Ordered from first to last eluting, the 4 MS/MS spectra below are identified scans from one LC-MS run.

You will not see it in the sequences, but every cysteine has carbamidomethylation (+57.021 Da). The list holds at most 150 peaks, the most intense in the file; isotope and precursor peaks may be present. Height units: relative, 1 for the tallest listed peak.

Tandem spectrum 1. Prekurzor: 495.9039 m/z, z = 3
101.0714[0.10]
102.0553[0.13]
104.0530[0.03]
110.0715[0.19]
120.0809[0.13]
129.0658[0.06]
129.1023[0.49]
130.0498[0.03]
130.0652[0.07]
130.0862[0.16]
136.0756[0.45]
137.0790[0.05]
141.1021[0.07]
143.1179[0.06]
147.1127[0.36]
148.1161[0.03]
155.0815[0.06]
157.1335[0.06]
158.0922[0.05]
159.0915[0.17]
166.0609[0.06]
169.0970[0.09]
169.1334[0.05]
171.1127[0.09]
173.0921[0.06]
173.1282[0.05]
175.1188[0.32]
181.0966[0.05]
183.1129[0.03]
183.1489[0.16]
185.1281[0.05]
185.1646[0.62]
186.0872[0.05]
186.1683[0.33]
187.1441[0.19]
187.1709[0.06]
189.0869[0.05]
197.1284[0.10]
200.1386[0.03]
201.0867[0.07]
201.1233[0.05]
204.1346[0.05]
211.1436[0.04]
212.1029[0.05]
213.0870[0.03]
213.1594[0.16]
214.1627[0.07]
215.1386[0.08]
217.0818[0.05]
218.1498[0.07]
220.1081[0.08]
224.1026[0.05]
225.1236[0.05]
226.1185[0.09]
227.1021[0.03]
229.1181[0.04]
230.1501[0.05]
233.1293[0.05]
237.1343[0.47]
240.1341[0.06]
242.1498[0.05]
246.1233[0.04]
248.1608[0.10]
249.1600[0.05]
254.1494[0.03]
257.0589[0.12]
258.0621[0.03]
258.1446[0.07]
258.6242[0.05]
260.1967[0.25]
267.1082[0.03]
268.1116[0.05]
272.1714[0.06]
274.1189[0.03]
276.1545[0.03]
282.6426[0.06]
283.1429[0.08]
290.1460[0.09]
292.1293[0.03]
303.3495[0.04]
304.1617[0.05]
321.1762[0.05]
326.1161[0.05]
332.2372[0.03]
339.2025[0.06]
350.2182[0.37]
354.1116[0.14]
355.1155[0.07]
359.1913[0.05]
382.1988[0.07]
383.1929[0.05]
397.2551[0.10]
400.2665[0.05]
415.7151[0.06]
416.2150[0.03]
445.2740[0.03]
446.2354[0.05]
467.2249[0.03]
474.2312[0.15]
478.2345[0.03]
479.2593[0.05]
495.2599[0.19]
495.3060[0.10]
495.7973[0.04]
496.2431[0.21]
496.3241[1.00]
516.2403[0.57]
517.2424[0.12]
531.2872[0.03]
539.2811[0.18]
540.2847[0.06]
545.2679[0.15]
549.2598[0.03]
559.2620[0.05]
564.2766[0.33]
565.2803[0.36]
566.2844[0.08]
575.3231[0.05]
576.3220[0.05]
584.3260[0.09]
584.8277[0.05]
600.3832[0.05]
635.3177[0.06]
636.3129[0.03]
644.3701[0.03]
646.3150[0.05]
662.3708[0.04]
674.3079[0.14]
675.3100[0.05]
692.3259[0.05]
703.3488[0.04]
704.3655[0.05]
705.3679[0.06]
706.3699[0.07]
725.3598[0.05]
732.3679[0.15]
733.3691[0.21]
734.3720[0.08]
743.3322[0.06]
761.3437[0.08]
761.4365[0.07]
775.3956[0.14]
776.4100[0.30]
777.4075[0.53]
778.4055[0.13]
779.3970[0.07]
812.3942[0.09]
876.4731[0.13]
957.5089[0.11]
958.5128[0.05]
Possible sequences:
1. SRTEAESWYQTK (prob. 95%)
Measured neutral mass: 1484.690 Da
Fragment matches:
  101.0714 imm(Q)
  102.0553 imm(E)
  129.1023 y1-H2O
  130.0862 y1-NH3
  136.0756 imm(Y)
  137.0790 imm(Y) isotope
  147.1127 y1
  148.1161 y1 isotope
  159.0915 imm(W)
  230.1501 y2-H2O
  248.1608 y2
  359.1913 y3-NH3
  446.2354 a4
  474.2312 b4
  539.2811 y4
  540.2847 y4 isotope
  545.2679 b5
  646.3150 a6
  674.3079 b6
  675.3100 b6 isotope
  725.3598 y5
  743.3322 b7-H2O
  761.3437 b7
  812.3942 y6

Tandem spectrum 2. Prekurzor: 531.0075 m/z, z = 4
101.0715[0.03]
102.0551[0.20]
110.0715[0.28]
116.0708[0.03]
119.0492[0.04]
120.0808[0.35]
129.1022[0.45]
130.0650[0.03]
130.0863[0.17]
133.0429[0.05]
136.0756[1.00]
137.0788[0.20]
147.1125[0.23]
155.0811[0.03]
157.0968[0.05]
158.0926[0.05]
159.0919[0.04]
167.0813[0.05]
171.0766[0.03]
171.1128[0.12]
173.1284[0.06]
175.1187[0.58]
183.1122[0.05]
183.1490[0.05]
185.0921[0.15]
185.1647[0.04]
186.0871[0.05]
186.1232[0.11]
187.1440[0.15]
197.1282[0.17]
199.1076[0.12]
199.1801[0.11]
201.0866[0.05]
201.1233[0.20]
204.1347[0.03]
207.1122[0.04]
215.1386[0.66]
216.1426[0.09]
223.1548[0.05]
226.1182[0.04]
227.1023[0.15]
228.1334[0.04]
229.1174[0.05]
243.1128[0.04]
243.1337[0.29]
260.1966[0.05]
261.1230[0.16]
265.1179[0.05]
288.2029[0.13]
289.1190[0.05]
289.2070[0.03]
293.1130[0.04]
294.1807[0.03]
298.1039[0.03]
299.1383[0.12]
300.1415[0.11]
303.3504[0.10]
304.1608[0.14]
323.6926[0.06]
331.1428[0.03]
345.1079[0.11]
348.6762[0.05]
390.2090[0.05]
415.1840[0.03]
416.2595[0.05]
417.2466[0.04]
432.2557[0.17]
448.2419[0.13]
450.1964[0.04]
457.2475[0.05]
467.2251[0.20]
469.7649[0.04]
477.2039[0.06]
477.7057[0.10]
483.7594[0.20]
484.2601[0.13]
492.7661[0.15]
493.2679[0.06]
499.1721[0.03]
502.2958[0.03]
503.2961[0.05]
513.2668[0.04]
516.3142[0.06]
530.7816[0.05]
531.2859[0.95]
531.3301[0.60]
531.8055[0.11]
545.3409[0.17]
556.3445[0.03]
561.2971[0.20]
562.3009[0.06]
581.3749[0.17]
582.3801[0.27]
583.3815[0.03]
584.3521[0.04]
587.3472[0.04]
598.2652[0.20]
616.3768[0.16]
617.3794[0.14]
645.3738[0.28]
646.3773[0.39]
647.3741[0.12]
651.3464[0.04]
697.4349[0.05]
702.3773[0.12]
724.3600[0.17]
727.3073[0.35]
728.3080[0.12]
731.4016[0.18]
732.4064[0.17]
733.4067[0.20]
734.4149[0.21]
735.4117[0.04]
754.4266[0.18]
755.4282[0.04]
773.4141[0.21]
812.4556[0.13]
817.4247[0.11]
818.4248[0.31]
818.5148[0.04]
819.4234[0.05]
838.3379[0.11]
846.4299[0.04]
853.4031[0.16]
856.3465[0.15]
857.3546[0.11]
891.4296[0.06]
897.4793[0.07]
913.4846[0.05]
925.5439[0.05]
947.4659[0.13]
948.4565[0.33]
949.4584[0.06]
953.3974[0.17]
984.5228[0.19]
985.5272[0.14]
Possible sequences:
1. KGHYLNVTAPSPEEMYER (prob. 99%)
Measured neutral mass: 2120.001 Da
Fragment matches:
  102.0551 imm(E)
  110.0715 imm(H)
  136.0756 imm(Y)
  137.0788 imm(Y) isotope
  158.0926 y1-NH3
  175.1187 y1
  186.1232 b2
  304.1608 y2
  348.6762 b6-NH3++
  390.2090 b11+++
  448.2419 b8-H2O++
  450.1964 y3-NH3
  457.2475 b8++
  467.2251 y3
  477.2039 y7++
  483.7594 b9-H2O++
  484.2601 b9-H2O++ isotope
  492.7661 b9++
  493.2679 b9++ isotope
  598.2652 y4
  727.3073 y5
  728.3080 y5 isotope
  838.3379 y6-H2O
  856.3465 y6
  857.3546 y6 isotope
  913.4846 b8
  953.3974 y7
  984.5228 b9
  985.5272 b9 isotope

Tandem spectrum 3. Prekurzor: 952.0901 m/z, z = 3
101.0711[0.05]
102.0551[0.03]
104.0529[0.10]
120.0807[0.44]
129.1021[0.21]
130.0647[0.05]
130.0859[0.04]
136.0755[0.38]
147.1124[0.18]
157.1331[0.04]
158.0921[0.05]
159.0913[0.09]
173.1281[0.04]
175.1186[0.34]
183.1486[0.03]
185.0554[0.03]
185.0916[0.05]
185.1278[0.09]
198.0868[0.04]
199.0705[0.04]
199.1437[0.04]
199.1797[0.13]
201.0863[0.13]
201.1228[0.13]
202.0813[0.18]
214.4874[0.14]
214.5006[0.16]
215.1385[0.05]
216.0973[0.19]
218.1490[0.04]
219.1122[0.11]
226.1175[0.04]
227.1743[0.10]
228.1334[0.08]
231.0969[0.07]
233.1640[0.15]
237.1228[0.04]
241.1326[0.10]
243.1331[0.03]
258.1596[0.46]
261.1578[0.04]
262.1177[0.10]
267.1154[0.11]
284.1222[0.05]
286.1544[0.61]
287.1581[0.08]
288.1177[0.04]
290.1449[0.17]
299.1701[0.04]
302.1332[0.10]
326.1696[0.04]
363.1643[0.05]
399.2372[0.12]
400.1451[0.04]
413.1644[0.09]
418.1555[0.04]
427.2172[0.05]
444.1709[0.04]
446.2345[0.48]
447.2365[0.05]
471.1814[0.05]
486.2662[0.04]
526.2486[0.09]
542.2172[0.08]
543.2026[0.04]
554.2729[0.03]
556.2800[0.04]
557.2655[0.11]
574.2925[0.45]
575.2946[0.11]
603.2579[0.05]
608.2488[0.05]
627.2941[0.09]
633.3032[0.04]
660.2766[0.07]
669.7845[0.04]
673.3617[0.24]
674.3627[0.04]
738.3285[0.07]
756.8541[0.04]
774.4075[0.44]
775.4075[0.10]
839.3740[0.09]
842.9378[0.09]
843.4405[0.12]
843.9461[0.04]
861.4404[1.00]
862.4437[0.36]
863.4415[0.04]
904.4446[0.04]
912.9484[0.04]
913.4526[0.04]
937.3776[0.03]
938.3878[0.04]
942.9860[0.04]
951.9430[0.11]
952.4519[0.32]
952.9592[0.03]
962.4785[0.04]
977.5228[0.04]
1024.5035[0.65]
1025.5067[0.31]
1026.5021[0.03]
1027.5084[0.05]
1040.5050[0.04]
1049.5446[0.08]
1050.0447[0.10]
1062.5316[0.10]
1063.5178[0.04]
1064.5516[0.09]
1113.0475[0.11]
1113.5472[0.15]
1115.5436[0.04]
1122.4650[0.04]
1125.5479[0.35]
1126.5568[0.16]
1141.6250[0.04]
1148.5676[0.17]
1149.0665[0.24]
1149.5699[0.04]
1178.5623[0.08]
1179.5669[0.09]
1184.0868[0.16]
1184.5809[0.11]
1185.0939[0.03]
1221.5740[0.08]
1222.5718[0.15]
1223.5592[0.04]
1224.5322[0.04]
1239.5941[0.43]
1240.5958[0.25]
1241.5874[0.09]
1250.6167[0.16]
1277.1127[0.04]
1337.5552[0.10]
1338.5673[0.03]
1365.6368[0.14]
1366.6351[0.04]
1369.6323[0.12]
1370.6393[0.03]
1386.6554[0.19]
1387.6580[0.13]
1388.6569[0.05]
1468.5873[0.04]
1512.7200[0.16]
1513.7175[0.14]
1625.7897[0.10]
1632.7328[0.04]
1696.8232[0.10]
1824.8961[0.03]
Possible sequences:
1. WVISM[Oxidation]GSCANTGGMFNTYSTVQGVDR (prob. 99%)
Measured neutral mass: 2853.248 Da
Fragment matches:
  101.0711 imm(Q)
  104.0529 imm(M)
  120.0807 imm(F)
  136.0755 imm(Y)
  158.0921 y1-NH3
  159.0913 imm(W)
  173.1281 int. IS-CO
  175.1186 y1
  198.0868 int. NT-H2O
  201.1228 int. IS
  216.0973 int. NT
  228.1334 int. VQ
  258.1596 a2
  262.1177 int. FN
  286.1544 b2
  287.1581 b2 isotope
  290.1449 y2
  363.1643 int. FNT
  399.2372 b3
  446.2345 y4
  447.2365 y4 isotope
  486.2662 b4
  554.2729 y10-H2O++
  556.2800 y5-H2O
  557.2655 y5-NH3
  574.2925 y5
  575.2946 y5 isotope
  633.3032 b5
  673.3617 y6
  674.3627 y6 isotope
  774.4075 y7
  775.4075 y7 isotope
  861.4404 y8
  862.4437 y8 isotope
  863.4415 y8 2nd isotope
  1024.5035 y9
  1025.5067 y9 isotope
  1026.5021 y9 2nd isotope
  1122.4650 b10
  1125.5479 y10
  1126.5568 y10 isotope
  1221.5740 y11-H2O
  1222.5718 y11-NH3
  1239.5941 y11
  1240.5958 y11 isotope
  1337.5552 b13
  1338.5673 b13 isotope
  1369.6323 y12-NH3
  1370.6393 y12-NH3 isotope
  1386.6554 y12
  1387.6580 y12 isotope
  1388.6569 y12 2nd isotope
  1468.5873 b14

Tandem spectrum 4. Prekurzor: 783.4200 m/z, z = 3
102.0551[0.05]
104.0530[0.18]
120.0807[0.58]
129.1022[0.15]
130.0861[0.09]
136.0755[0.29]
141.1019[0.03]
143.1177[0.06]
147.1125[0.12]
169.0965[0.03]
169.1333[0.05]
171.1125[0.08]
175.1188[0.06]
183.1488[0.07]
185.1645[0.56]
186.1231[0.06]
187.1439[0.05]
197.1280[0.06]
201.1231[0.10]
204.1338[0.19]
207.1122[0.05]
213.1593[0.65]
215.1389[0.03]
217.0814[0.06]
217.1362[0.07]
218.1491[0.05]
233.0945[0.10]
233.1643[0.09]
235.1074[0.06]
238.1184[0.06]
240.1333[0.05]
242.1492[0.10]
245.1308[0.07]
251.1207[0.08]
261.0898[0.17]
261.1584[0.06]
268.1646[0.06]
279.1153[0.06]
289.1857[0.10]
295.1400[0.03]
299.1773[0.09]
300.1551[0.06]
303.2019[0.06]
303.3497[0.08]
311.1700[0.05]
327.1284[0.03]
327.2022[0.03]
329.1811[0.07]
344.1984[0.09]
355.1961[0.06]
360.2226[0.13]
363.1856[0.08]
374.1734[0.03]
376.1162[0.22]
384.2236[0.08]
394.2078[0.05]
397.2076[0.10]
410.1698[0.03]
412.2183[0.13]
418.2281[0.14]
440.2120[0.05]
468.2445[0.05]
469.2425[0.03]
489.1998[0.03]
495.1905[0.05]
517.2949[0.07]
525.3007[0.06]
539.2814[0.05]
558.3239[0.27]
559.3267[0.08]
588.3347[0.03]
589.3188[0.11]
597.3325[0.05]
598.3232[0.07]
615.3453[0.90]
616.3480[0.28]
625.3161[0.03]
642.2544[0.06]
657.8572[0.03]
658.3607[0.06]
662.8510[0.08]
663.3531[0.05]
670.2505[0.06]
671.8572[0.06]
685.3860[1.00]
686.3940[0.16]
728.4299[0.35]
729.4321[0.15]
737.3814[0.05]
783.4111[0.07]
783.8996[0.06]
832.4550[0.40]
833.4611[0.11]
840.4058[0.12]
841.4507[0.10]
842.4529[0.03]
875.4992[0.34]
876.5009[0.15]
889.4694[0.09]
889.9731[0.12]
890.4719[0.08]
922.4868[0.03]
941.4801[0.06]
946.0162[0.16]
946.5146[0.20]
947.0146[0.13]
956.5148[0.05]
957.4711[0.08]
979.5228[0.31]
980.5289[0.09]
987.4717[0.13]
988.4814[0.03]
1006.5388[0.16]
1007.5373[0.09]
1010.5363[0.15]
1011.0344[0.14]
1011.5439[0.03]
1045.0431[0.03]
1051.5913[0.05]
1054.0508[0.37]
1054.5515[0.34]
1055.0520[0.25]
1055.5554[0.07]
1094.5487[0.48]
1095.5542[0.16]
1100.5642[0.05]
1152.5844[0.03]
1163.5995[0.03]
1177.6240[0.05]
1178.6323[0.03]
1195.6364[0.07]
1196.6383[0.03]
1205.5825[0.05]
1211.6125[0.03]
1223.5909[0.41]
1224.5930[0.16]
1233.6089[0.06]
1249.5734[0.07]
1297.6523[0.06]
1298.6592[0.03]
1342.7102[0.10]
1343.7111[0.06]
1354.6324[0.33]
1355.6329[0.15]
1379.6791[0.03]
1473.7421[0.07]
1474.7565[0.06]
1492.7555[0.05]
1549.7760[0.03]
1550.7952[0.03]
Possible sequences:
1. AGLSELNRPIGSFMFLGPTGVGK (prob. 99%)
Measured neutral mass: 2347.238 Da
Fragment matches:
  102.0551 imm(E)
  104.0530 imm(M)
  120.0807 imm(F)
  129.1022 y1-H2O
  130.0861 y1-NH3
  143.1177 int. GL-CO
  147.1125 y1
  171.1125 int. GL
  186.1231 y2-H2O
  201.1231 int. LS
  204.1338 y2
  207.1122 int. SF-CO
  217.0814 int. SE
  233.1643 int. FL-CO
  235.1074 int. SF
  242.1492 b3
  251.1207 int. FM-CO
  261.1584 int. FL
  268.1646 int. PIG
  279.1153 int. FM
  303.2019 y3
  311.1700 b4-H2O
  329.1811 b4
  355.1961 int. PIGS
  360.2226 y4
  412.2183 int. PTGVG
  440.2120 b5-H2O
  517.2949 b10-H2O++
  558.3239 y6
  559.3267 y6 isotope
  589.3188 b12-H2O++
  597.3325 y7-H2O
  598.3232 b12++
  615.3453 y7
  616.3480 y7 isotope
  662.8510 b13-H2O++
  663.3531 b13-H2O++ isotope
  671.8572 b13++
  728.4299 y8
  729.4321 y8 isotope
  737.3814 b14++
  832.4550 y16++
  841.4507 b8
  842.4529 b8 isotope
  875.4992 y9
  876.5009 y9 isotope
  889.4694 y17++
  889.9731 y17++ isotope
  890.4719 y17++ 2nd isotope
  946.0162 y18++
  946.5146 y18++ isotope
  947.0146 y18++ 2nd isotope
  1006.5388 y10
  1007.5373 y10 isotope
  1010.5363 y19++
  1011.0344 y19++ isotope
  1011.5439 y19++ 2nd isotope
  1045.0431 y20-H2O++
  1051.5913 b10
  1054.0508 y20++
  1054.5515 y20++ isotope
  1055.0520 y20++ 2nd isotope
  1055.5554 y20++ 3rd isotope
  1177.6240 b12-H2O
  1178.6323 b12-H2O isotope
  1195.6364 b12
  1196.6383 b12 isotope
  1297.6523 y13
  1298.6592 y13 isotope
  1342.7102 b13
  1343.7111 b13 isotope
  1473.7421 b14
  1474.7565 b14 isotope

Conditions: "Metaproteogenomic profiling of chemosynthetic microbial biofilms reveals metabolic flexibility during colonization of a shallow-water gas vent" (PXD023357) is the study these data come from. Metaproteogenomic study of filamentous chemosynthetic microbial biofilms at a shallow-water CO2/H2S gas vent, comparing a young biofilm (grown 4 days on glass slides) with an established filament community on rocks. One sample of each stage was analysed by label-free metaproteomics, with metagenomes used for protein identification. enzyme=trypsin.